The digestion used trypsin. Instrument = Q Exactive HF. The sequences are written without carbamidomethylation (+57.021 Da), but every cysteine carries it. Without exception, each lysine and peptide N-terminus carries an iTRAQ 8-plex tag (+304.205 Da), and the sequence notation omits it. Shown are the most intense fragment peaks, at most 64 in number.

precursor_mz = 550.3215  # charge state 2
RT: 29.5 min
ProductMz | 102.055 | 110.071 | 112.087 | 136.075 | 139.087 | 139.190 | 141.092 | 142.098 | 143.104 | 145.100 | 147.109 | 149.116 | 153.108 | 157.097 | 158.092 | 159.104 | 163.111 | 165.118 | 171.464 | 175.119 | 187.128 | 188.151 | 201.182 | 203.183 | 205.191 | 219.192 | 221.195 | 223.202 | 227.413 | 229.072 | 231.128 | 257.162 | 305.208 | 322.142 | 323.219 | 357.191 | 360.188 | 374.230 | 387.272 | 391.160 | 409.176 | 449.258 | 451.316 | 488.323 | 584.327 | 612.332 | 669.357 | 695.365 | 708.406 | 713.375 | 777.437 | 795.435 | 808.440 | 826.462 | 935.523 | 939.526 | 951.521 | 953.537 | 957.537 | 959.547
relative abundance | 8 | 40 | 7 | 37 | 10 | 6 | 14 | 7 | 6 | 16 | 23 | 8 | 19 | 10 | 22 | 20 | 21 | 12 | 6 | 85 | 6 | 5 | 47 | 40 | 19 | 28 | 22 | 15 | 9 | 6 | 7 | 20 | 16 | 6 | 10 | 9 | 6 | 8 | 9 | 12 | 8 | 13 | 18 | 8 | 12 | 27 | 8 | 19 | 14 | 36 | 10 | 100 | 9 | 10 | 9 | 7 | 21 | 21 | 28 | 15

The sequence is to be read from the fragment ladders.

Neutral mass 1098.628 Da (precursor m/z 550.3215, 2+).

y ions read from the C-terminal end; the starting point is water plus a proton (19.018):
y1 175.119: +156.101 = R
y3 387.272: +212.153 = a gap that fits L/I + V (order open)
y4 488.323: +101.051 = T
y6 708.406: +220.083 = a gap that fits G + Y (order open)
Step from the last y ion to MH+: 391.23 = S with the terminal +304.21

We read the b series from the N-terminus, starting from a proton (1.007):
b? 612.332: +611.325 = a stretch of undetermined residues
b? 713.375: +101.043 = T
b? 826.462: +113.087 = L/I
Mass difference, last b ion to MH+ minus H2O: 255.16 = a gap that fits R + V (order open)

Joining the ladders at b 826.462 and y 175.119: 99.06 = V

These steps get as far as S[gap 220.083]TLVR, leaving the gaps open. Any L could be I.

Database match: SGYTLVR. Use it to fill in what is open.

220.083 Da is GY, whose residues add up to 220.085.
Peptide mass: 1098.634 Da (calculated).

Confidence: 0.98
Peak assignments: {"imm R-NH3": 112.09, "imm Y": 136.08, "y1-NH3": 158.09, "y1": 175.12, "y2-NH3": 257.16, "int GYT": 322.14, "y3": 387.27, "y4": 488.32, "b3": 612.33, "b4-H2O": 695.37, "y6": 708.41, "b4": 713.38, "b5": 826.46}